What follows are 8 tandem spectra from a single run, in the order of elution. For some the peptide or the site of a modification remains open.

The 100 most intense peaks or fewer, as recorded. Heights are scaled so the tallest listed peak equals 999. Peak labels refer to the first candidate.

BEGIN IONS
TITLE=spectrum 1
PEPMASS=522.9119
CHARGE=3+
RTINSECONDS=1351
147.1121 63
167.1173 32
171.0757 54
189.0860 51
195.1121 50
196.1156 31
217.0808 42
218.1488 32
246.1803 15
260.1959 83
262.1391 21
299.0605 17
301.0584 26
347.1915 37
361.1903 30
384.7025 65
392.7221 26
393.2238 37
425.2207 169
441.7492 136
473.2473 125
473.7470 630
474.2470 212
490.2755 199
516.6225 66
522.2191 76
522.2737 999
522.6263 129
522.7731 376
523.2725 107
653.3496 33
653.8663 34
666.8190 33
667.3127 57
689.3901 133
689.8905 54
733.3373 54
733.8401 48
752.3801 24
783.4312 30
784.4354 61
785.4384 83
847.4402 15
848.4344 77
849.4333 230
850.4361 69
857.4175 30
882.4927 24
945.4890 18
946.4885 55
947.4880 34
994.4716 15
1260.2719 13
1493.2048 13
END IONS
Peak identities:
mz,ion
147.1121,y1
189.0860,a2
217.0808,b2
218.1488,y2
347.1915,y3
666.8190,y11-H2O++
667.3127,y11-NH3++
733.3373,y12++
733.8401,y12++ isotope
857.4175,y7
994.4716,y8
Peptide: TDQDIHELMHEAK (fairly high, 90%)
Chemical formula: C65H103N19O24S
Calculated monoisotopic mass: 1565.7144 Da
Matched intensity: 9%
Organism: Mycolicibacterium smegmatis

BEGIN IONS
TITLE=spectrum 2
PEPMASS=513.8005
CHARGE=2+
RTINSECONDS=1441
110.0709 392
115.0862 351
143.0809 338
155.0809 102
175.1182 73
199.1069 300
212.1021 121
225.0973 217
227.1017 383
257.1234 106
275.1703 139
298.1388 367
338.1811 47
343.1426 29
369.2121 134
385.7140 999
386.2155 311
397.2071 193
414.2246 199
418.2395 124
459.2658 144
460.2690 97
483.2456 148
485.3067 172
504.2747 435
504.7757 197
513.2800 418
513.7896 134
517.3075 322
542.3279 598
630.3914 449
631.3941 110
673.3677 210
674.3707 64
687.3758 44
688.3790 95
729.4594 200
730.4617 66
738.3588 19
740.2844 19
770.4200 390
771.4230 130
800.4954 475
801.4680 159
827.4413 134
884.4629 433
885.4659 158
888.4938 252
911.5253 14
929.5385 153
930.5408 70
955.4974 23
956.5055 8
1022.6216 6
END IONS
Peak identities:
mz,ion
175.1182,y1
199.1069,a2
227.1017,b2
298.1388,b3
369.2121,a4
397.2071,b4
418.2395,y4
517.3075,y5
630.3914,y6
631.3941,y6 isotope
729.4594,y7
730.4617,y7 isotope
800.4954,y8
911.5253,y9-H2O
929.5385,y9
930.5408,y9 isotope
Peptide: PEAVIVATAR (high, 99%)
Chemical formula: C45H79N13O14
Calculated monoisotopic mass: 1025.5869 Da
Matched intensity: 30%
Organism: Mycolicibacterium smegmatis
Probable co-eluting peptide: AAGGPMGPLGAK (2+), giving b2 143.0809, b4 257.1234, y3 275.1703, y5 485.3067, y6 542.3279, y7 673.3677, y8 770.4200, y9 827.4413, y10 884.4629, y11 955.4974

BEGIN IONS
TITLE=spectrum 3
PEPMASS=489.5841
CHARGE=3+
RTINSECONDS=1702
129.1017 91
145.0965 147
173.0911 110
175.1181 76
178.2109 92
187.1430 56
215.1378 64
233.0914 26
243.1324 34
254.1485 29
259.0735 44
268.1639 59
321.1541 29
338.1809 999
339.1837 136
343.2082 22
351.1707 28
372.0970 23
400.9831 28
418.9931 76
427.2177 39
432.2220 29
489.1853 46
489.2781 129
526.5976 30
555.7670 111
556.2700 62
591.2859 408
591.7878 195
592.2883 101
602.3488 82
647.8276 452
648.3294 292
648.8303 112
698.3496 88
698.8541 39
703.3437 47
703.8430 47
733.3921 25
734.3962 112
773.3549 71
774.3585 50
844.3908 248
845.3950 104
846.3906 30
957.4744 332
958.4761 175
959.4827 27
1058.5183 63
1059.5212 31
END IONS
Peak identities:
mz,ion
145.0965,a2
173.0911,b2
175.1181,y1
187.1430,int TL-CO
215.1378,int TL
268.1639,b3-H2O
321.1541,y2-NH3
338.1809,y2
339.1837,y2 isotope
427.2177,y6++
432.2220,y10+++
555.7670,y8++
556.2700,y8++ isotope
591.2859,y9++
591.7878,y9++ isotope
592.2883,y9++ 2nd isotope
647.8276,y10++
648.3294,y10++ isotope
648.8303,y10++ 2nd isotope
698.3496,y11++
698.8541,y11++ isotope
Peptide: ATLAQERFPDYR (high, 99%)
Chemical formula: C65H99N19O20
Calculated monoisotopic mass: 1465.7314 Da
Matched intensity: 63%
Organism: Mycolicibacterium smegmatis

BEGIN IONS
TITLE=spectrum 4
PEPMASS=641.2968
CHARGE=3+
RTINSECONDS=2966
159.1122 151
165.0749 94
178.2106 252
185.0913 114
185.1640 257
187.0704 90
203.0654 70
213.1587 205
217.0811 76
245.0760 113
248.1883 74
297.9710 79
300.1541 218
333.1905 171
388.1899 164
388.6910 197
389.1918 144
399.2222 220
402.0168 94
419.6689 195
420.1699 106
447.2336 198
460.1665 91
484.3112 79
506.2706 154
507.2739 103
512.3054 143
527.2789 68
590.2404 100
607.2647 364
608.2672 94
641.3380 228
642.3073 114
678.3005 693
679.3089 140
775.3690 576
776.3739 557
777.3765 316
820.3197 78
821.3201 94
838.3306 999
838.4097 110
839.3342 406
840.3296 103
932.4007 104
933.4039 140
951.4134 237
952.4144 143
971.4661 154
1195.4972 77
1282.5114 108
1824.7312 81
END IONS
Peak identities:
mz,ion
185.1640,a2
187.0704,int DA
203.0654,int SD
213.1587,b2
217.0811,int DE-CO
245.0760,int DE
300.1541,int LDA
333.1905,y2
399.2222,b4
419.6689,y6++
420.1699,y6++ isotope
447.2336,y3
460.1665,int QSDE
484.3112,a5
512.3054,b5
590.2404,y4-NH3
607.2647,y4
608.2672,y4 isotope
678.3005,y5
679.3089,y5 isotope
838.3306,y6
839.3342,y6 isotope
951.4134,y7
952.4144,y7 isotope
971.4661,b9
1282.5114,y10
Peptide: VLDALQSDELC[Carbamidomethyl]AC[Carbamidomethyl]NWK (high, 99%)
Chemical formula: C81H128N22O28S2
Calculated monoisotopic mass: 1920.8710 Da
Matched intensity: 57%
Organism: Mycolicibacterium smegmatis

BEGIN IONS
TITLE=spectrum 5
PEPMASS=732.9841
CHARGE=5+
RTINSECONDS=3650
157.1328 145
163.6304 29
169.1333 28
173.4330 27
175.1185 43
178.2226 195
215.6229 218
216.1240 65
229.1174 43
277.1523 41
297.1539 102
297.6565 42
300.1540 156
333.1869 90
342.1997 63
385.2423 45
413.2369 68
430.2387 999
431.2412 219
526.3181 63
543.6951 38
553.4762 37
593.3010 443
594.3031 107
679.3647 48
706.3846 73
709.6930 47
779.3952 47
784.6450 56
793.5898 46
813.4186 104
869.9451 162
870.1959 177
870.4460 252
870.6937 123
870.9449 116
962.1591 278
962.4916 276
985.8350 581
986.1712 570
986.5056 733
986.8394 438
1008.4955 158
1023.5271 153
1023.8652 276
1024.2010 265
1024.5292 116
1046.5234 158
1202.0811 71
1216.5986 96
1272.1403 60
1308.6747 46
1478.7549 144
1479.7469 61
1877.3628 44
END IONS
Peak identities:
mz,ion
157.1328,a2
175.1185,y1
215.6229,y4++
216.1240,y4++ isotope
229.1174,int ID
277.1523,int IY
297.1539,y5++
297.6565,y5++ isotope
300.1540,b3
333.1869,y3
342.1997,int IDL
385.2423,a4
413.2369,b4
430.2387,y4
431.2412,y4 isotope
526.3181,b5
593.3010,y5
594.3031,y5 isotope
706.3846,y6
962.1591,b27+++
962.4916,b27+++ isotope
985.8350,b28+++
986.1712,b28+++ isotope
986.5056,b28+++ 2nd isotope
986.8394,b28+++ 3rd isotope
1023.5271,b29+++
1023.8652,b29+++ isotope
1024.2010,b29+++ 2nd isotope
1024.5292,b29+++ 3rd isotope
1046.5234,y10
Peptide: AIDLLLEASDRWPHAGAFGPLIRDPDGAIYPSAR (fairly high, 90%)
Chemical formula: C166H254N46O48
Calculated monoisotopic mass: 3659.8849 Da
Matched intensity: 76%

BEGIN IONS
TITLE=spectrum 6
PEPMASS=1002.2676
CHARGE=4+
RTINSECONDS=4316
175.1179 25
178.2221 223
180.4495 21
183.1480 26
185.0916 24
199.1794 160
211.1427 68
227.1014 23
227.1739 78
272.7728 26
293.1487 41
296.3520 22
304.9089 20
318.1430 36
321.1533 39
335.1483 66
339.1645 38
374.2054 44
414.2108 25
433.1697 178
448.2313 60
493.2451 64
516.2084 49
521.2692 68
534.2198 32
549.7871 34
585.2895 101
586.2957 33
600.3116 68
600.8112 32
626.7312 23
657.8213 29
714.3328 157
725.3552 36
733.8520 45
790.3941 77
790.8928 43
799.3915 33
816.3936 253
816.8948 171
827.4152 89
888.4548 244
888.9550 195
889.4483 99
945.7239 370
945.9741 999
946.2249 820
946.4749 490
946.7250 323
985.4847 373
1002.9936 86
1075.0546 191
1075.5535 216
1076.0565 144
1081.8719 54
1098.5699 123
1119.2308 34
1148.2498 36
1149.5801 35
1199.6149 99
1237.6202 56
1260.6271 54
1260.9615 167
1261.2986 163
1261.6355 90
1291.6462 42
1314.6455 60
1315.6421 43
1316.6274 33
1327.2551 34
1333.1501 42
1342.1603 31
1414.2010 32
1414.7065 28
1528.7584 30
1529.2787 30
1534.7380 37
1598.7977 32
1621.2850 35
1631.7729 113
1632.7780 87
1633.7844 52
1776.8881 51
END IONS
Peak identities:
mz,ion
175.1179,y1
183.1480,int LP-CO
185.0916,int PS
199.1794,a2
211.1427,int LP
227.1739,b2
293.1487,y4++
318.1430,int YPG
335.1483,y2
339.1645,int PGPS
374.2054,int PLY
414.2108,y6++
433.1697,int PGYD
448.2313,y3
493.2451,y8++
534.2198,int PGYDT
549.7871,y9++
585.2895,y4
586.2957,y4 isotope
600.3116,y10++
600.8112,y10++ isotope
657.8213,y11++
714.3328,y5
816.3936,y14++
816.8948,y14++ isotope
827.4152,y6
945.7239,y34++++
945.9741,y34++++ isotope
946.2249,y34++++ 2nd isotope
946.4749,y34++++ 3rd isotope
985.4847,y8
1098.5699,y9
1199.6149,y10
1260.6271,y34+++
1260.9615,y34+++ isotope
1261.2986,y34+++ 2nd isotope
1261.6355,y34+++ 3rd isotope
1314.6455,y11
1315.6421,y11 isotope
1414.2010,y25++
1414.7065,y25++ isotope
1534.7380,y13
1631.7729,y14
1632.7780,y14 isotope
1633.7844,y14 2nd isotope
Peptide: ILPGPSSLWLDANGDRLPVPLYPGYDTLGTLEHIC[Carbamidomethyl]R (fairly high, 90%)
Chemical formula: C182H281N47O53S
Calculated monoisotopic mass: 4005.0459 Da
Matched intensity: 68%
Organism: Mycolicibacterium smegmatis

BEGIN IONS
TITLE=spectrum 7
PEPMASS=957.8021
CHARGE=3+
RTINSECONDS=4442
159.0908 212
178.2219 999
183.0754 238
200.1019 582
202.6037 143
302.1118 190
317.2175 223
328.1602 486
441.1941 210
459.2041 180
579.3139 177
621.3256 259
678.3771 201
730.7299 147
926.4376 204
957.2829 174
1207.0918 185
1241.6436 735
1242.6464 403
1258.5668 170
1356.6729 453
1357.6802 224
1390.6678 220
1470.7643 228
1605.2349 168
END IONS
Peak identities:
mz,ion
159.0908,imm W
183.0754,b2-NH3
200.1019,b2
302.1118,int DW
317.2175,y3
328.1602,b3
441.1941,b4-H2O
459.2041,b4
579.3139,y5
621.3256,y11++
678.3771,y6
1207.0918,y21++
1241.6436,y11
1242.6464,y11 isotope
1356.6729,y12
1357.6802,y12 isotope
Peptide: AQQMADWIDETLIDPDTHLVFDGIK (fairly high, 90%)
Chemical formula: C128H195N31O42S
Calculated monoisotopic mass: 2870.3797 Da
Matched intensity: 67%
Organism: Mycolicibacterium smegmatis

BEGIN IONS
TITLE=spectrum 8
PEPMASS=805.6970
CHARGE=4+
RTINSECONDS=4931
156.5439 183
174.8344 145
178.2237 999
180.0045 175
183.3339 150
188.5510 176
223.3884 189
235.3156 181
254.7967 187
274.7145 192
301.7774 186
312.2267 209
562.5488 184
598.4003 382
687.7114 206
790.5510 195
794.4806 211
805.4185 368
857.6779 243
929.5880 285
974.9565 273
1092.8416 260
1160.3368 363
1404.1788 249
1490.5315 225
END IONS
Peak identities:
mz,ion
598.4003,y5
794.4806,y14++
929.5880,y8
Peptide: SAQQPTIIYTLTDEAPLLATYAFLPVVRK (low, 60%); or other (low, 40%)

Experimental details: Derived from Mycolicibacterium smegmatis. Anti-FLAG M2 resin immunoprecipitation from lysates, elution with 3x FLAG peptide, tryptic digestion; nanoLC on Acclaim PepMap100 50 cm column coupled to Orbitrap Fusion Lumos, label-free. The sample: material: cells; genotype: ApeB-FLAG; treatment: anhydrotetracycline induction; dose: 10 ng/mL anhydrotetracycline; time: stationary phase (24 h); medium: Middlebrook 7H9 with 0.2% glycerol and 0.05% Tween 80; extract: anti-FLAG immunoprecipitation eluate. The protein sample was treated with trypsin for digestion. Note that the data were acquired on Orbitrap Fusion Lumos with HCD fragmentation.